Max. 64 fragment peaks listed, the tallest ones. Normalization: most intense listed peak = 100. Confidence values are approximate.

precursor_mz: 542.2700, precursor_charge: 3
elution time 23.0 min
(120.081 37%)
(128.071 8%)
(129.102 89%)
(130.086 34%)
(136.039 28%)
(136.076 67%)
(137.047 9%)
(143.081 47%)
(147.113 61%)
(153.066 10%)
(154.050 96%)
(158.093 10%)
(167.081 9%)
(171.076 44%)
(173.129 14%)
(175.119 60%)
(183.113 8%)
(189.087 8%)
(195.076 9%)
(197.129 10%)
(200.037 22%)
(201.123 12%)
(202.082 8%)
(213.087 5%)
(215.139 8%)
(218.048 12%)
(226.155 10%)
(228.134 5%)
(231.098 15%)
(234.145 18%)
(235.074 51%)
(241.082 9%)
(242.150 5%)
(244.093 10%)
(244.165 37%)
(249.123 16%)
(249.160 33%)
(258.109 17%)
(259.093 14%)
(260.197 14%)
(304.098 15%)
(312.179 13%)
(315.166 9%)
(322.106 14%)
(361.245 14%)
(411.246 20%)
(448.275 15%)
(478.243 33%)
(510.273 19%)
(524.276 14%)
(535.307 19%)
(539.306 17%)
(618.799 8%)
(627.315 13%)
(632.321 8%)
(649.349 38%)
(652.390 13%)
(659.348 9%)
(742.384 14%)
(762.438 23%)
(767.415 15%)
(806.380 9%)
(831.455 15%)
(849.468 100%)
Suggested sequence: EEINEDKDLQVHR
Assignment confidence: 0.90
Mods: none; Formula: C67H109N21O26; Calculated mass: 1623.7853 Da; Backbone bonds with an ion: 8 of 12; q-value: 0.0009; From protein: SAGA complex subunit NGG1 (NGG1, P32494); Protein positions: 165-177; Species: Saccharomyces cerevisiae; Neutral mass: 1623.788 Da; Order not fixed by the main ion series: N4-K7
Matched peaks:
175.12: y1+
411.25: y3+
539.31: y4+
231.10: a2+
767.42: y6+
259.09: b2+
627.32: y10++
652.39: y5+
312.18: y2+
158.09: y1-NH3+
241.08: b2-H2O+
618.80: y10-NH3++

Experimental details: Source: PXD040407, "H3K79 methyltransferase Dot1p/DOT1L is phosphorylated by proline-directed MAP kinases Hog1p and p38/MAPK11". Species: Saccharomyces cerevisiae. Sample conditions: material: purified Dot1p protein (gel band). Digestion was done with trypsin. Mass spectrometer used: Q Exactive HF.